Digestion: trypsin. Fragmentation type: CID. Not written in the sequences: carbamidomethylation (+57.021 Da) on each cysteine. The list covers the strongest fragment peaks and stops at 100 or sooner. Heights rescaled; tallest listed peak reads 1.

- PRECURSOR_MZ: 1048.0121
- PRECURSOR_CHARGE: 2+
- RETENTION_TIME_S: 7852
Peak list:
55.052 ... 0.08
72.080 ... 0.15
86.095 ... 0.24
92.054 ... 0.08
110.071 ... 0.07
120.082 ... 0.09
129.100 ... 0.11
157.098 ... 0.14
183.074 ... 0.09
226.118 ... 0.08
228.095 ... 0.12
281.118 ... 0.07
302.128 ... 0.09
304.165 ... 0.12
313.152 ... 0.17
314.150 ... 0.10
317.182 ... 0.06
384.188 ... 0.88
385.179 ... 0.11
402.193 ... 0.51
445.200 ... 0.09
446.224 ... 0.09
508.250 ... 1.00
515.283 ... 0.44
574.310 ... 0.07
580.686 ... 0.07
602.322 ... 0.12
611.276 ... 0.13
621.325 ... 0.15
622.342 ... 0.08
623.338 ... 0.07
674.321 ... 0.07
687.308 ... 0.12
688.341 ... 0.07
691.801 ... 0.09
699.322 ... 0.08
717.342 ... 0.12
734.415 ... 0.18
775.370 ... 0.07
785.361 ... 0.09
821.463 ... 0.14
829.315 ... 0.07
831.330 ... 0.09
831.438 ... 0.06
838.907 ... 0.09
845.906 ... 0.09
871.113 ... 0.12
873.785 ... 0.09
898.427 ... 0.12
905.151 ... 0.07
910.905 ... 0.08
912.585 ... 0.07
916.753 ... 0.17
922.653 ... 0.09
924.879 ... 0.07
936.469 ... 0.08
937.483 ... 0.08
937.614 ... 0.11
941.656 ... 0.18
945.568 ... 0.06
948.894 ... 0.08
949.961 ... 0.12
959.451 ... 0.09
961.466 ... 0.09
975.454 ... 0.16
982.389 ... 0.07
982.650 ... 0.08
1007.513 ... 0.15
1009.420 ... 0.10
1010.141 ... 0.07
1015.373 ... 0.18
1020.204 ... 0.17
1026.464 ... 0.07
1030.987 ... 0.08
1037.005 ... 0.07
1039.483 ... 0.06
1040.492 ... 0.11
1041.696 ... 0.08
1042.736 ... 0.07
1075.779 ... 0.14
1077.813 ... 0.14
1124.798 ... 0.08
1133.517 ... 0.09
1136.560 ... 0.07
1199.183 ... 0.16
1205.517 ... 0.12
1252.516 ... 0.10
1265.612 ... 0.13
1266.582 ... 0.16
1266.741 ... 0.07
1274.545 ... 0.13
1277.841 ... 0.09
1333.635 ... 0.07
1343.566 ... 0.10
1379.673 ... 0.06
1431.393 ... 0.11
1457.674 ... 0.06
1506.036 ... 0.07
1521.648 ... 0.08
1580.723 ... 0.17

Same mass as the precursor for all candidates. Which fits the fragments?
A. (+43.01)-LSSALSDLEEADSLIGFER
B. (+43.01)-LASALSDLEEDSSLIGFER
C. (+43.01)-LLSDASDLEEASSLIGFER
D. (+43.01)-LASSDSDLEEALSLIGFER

Option A. Matched b and y ions: 16 for A, 6 for B, 6 for C and 7 for D.

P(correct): 90%
Identified fragments: Imm-L/I (86.10), Imm-F (120.08), b1 (157.10), b2-H2O (226.12), y2 (304.17), b3-H2O (313.15), b4-H2O (384.19), b4 (402.19), y4 (508.25), b5 (515.28), b6 (602.32), y5 (621.33), b7-H2O (699.32), b7 (717.34), y6 (734.42), y7 (821.46), y15-NH3++ (838.91), y8 (936.47), b9 (959.45), y18-NH3++ (961.47), y9 (1007.51), parent-NH3++ (1039.48), y10 (1136.56), y11 (1265.61), y14 (1580.72)